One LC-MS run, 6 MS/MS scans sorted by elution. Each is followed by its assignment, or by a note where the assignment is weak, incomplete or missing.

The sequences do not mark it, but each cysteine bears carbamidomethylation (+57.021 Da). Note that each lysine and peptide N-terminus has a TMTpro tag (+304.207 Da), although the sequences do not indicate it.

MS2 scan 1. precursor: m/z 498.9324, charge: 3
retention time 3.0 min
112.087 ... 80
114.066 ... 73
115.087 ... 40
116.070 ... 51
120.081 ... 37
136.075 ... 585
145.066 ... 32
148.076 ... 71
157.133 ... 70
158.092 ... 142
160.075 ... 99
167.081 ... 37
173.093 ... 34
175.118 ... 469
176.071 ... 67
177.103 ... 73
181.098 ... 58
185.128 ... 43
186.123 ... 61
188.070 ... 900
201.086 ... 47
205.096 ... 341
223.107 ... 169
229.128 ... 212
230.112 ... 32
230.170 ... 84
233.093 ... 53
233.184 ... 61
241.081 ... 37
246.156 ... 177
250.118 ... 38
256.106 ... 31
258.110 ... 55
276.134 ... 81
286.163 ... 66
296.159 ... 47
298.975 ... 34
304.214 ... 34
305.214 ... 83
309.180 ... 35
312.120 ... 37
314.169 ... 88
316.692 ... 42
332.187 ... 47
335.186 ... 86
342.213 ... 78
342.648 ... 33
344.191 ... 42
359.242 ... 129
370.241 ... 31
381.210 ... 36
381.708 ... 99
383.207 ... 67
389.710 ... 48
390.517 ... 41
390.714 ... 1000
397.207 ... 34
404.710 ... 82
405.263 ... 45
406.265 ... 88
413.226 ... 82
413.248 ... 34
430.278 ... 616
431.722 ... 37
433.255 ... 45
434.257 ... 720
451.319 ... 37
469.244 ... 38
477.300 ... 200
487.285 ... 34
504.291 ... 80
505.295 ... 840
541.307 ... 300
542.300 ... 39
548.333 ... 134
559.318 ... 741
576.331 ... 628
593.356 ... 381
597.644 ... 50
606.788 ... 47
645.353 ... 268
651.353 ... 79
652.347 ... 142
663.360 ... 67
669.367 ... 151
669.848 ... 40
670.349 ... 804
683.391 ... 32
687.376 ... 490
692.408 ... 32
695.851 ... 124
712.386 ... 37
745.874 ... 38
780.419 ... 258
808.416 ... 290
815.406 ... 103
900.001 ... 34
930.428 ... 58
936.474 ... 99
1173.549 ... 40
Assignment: no peptide assigned

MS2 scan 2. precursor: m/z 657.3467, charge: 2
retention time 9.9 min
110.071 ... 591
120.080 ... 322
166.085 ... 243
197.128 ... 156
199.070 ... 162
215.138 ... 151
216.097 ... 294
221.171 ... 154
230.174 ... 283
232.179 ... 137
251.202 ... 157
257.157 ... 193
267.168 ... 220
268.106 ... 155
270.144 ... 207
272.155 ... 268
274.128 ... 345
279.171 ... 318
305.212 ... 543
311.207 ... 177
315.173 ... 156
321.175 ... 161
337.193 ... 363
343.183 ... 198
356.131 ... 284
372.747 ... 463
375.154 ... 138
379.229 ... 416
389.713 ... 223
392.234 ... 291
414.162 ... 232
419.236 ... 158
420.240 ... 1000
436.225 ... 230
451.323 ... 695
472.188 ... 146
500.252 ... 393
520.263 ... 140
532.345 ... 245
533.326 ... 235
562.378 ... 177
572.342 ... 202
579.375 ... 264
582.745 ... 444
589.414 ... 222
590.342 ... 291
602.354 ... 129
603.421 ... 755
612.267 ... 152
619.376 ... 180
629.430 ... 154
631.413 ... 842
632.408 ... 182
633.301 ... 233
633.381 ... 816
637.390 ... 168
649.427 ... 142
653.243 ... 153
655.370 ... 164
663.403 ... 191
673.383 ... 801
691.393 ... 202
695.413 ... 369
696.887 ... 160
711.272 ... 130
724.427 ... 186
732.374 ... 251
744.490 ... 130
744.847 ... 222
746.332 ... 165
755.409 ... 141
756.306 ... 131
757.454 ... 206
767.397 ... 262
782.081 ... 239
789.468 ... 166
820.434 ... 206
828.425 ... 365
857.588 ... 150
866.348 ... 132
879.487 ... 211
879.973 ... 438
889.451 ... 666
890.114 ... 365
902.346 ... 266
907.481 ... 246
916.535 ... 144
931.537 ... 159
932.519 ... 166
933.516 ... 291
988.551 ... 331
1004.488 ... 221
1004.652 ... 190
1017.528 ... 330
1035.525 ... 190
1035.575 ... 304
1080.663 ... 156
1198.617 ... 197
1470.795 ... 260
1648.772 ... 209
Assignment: DLGTESQIF
P(correct): 99%
Modified residues: only the fixed ones | Share of listed intensity explained: 21% | Backbone bonds with an ion: 8 of 8 | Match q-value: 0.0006 | Protein match: Rab GDP dissociation inhibitor beta (GDI2, P50395)
Matched peaks:
- b1, 420.240
- b4-H2O, 673.383
- b6-H2O, 889.451
- intact tag, 305.212
- b7-H2O, 1017.528
- immonium F, 120.080
- y2, 279.171
- b3, 590.342
- b6, 907.481
- y1, 166.085
- b2, 533.326
- b5, 820.434
- b3-H2O, 572.342
- b4, 691.393
- b7, 1035.525

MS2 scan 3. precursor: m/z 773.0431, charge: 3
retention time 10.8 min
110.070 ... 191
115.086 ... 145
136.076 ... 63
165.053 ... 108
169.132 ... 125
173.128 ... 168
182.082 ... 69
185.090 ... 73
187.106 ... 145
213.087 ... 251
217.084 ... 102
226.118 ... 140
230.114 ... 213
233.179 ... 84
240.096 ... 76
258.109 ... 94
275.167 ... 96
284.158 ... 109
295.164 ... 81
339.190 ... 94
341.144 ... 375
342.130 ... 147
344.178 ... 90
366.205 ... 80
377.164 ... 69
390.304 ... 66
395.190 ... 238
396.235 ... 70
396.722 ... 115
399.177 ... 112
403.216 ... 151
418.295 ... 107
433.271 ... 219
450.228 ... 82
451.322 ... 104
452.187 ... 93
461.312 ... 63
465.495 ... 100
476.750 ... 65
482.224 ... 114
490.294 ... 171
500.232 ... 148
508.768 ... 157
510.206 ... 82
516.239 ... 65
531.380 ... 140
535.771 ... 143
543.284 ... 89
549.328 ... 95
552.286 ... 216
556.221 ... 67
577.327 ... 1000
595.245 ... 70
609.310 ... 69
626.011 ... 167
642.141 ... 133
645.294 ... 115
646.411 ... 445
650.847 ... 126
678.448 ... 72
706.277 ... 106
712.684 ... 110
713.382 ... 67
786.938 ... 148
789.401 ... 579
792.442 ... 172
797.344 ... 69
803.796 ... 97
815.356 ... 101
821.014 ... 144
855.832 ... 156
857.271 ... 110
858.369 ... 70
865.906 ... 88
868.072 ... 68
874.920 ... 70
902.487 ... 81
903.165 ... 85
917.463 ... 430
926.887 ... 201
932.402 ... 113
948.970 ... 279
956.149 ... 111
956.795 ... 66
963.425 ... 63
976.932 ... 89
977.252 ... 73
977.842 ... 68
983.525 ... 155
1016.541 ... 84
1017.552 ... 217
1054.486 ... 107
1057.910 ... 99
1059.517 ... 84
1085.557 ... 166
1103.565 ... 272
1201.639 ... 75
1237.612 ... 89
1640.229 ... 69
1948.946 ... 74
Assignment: QGSPDQVSPVSEMTSTSLY
P(correct): 99%
Modified residues: only the fixed ones | Share of listed intensity explained: 28% | Backbone bonds with an ion: 9 of 18 | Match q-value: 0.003 | Protein match: Microtubule-associated protein 1B (MAP1B, P46821)
Matched peaks:
- b3, 577.327
- b5, 789.401
- b6, 917.463
- PDQ internal, 341.144
- b8, 1103.565
- b1, 433.271
- b2, 490.294
- b8-H2O, 1085.557
- PVSEMT internal, 645.294
- VSP internal, 284.158
- a3, 549.328
- b7, 1016.541
- y2, 295.164
- y1, 182.082
- TSTS internal, 377.164
- immonium Y, 136.076

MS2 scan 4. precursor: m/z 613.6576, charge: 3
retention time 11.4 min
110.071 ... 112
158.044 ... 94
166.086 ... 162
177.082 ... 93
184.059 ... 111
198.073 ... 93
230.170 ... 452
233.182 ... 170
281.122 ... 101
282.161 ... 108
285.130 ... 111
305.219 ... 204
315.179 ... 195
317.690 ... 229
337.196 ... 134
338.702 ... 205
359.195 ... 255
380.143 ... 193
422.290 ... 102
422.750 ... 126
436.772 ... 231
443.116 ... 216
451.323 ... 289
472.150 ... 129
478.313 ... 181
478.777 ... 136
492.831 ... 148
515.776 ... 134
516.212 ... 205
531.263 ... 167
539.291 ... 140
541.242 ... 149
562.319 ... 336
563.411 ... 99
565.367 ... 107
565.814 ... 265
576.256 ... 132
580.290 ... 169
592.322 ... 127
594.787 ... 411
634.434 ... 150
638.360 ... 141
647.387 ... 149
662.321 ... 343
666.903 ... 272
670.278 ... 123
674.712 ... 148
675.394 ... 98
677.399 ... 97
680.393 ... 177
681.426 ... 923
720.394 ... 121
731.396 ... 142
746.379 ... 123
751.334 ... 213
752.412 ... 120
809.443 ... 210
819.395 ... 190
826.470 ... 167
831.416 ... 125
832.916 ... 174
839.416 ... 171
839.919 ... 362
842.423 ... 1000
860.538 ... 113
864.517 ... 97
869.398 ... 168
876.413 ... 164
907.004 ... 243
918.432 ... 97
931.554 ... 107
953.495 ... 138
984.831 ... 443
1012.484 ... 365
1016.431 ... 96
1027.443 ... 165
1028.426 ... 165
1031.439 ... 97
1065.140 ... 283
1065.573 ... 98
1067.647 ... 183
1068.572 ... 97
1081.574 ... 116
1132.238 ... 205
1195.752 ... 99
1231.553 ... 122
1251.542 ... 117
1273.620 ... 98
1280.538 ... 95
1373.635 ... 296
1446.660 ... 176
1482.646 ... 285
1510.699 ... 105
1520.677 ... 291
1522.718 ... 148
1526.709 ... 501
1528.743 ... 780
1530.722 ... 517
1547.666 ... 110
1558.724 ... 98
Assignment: no confident match

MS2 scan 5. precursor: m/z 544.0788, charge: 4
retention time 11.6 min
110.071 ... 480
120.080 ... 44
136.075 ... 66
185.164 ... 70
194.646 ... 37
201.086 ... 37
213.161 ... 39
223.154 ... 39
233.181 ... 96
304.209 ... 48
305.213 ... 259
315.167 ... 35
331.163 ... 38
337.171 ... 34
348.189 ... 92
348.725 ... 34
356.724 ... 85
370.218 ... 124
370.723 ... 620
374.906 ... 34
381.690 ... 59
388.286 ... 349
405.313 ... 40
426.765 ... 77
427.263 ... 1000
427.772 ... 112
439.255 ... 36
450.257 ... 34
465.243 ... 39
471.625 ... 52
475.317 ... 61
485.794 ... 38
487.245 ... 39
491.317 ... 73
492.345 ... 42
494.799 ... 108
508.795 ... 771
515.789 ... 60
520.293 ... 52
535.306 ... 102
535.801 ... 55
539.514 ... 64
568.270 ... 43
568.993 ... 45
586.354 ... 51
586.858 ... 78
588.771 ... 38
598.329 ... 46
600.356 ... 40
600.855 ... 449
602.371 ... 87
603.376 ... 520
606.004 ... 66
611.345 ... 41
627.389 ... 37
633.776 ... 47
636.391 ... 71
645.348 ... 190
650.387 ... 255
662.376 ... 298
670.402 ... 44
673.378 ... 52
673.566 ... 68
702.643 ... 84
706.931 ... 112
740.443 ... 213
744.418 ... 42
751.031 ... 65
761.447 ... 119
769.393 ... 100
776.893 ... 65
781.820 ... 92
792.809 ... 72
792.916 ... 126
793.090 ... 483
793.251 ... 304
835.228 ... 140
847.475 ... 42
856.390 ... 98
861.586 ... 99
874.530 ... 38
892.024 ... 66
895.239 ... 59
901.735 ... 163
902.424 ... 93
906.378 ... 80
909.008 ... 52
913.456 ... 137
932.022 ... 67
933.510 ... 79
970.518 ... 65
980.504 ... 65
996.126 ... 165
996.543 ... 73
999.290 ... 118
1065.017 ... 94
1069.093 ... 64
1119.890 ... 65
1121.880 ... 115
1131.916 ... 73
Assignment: GLQHLYALVLVNN(-nh3)K
P(correct): 35%
Competing matches: GLQHLYALVLVN(-nh3)NK (35%); something else (30%)
Matched peaks for the first candidate:
- b5^2+, 427.263
- b6^2+, 508.795
- b4^2+, 370.723
- b3, 603.376
- immonium H, 110.071
- b8^2+, 600.855
- y3, 662.376
- intact tag, 305.213
- b9^2+, 650.387
- b4, 740.443
- y3-NH3, 645.348
- y4, 761.447
- b10^2+, 706.931
- b7-H2O^2+, 535.306
- LYA internal, 348.189
- LV-CO internal, 185.164
- immonium Y, 136.075
- b2, 475.317
- b7-NH3^2+, 535.801
- b3-NH3, 586.354
- y4-NH3, 744.418
- LV internal, 213.161
- y5, 874.530

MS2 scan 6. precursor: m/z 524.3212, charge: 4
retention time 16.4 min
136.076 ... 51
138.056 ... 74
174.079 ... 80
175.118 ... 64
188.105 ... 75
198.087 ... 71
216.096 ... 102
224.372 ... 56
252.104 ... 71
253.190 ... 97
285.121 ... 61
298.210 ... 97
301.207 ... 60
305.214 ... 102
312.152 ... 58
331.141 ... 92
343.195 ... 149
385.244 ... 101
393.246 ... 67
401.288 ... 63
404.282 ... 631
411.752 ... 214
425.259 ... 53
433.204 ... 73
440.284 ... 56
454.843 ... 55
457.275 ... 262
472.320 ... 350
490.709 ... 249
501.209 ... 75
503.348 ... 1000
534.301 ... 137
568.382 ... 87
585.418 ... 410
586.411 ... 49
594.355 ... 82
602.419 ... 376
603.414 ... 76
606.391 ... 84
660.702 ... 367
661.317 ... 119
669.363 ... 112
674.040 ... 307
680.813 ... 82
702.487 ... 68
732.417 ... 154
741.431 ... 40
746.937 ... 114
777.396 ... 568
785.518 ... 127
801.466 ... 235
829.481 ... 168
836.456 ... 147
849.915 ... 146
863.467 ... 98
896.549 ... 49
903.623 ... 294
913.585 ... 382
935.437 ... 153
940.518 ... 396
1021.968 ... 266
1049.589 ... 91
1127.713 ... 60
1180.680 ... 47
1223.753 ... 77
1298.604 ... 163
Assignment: VVVYSNTIQSIIAIIR picked at isotope +1
P(correct): 99%
Modified residues: only the fixed ones | Share of listed intensity explained: 40% | Backbone bonds with an ion: 10 of 15 | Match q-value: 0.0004 | Protein match: Guanine nucleotide-binding protein G(i) subunit alpha-3 (GNAI3, P08754)
Matched peaks:
- b2, 503.348
- b1, 404.282
- y5, 585.418
- y8, 913.585
- b3, 602.419
- y4, 472.320
- TIQ internal, 343.195
- y7, 785.518
- intact tag, 305.214
- SIIA internal, 385.244
- IIA internal, 298.210
- b7-H2O, 1049.589
- y5-NH3, 568.382
- y11-H2O, 1223.753
- y1, 175.118
- y3, 401.288
- y10, 1127.713
- immonium Y, 136.076
- y8-NH3, 896.549
- b8, 1180.680

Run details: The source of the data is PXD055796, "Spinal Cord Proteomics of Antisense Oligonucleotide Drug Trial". Species of origin: Homo sapiens. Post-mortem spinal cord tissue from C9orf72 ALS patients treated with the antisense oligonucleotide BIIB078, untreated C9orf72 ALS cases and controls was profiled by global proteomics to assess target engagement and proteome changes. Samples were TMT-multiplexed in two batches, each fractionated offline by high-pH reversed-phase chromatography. Sample details: run type: fraction series; material: spinal cord tissue; extract: high-pH reversed-phase peptide fraction; fraction: 55. Digest: trypsin. Instrument used: Orbitrap Astral. Fragmentation used: HCD.